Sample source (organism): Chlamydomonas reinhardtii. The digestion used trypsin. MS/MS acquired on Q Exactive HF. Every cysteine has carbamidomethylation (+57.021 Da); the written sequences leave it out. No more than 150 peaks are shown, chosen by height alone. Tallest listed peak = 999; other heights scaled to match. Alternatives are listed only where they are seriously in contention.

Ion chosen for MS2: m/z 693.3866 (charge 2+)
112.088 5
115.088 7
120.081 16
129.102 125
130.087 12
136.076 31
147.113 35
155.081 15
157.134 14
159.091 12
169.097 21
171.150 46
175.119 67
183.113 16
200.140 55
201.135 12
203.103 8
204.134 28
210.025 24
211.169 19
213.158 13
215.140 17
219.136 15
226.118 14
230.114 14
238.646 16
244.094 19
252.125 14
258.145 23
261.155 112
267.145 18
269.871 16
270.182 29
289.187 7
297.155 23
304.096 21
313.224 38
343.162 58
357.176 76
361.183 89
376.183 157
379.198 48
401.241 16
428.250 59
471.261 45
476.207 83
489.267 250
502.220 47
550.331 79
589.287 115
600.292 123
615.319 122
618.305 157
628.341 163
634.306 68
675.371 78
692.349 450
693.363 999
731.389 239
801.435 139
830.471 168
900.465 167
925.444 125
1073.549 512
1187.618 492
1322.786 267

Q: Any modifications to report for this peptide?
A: Reportable modification: yes; deamidation on N10.

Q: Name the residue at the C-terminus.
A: It is lysine (K).

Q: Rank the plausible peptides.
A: AKLDQVIELN[Deamidated]GGK
Assignment confidence: 99%

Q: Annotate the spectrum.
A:
  129.102 y1-H2O+
  130.087 y1-NH3+
  147.113 y1+
  183.113 b2-NH3+
  200.140 b2+
  204.134 y2+
  261.155 y3+
  313.224 b3+
  343.162 internal DQV
  357.176 internal LDQ
  376.183 y4+
  428.250 b4+
  489.267 y5+
  600.292 y6-H2O+
  618.305 y6+
  731.389 y7+
  830.471 y8+
  1073.549 y10+

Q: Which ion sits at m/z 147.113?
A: The m/z 147.113 peak is y1+, meaning the last residue (K), charge 1+.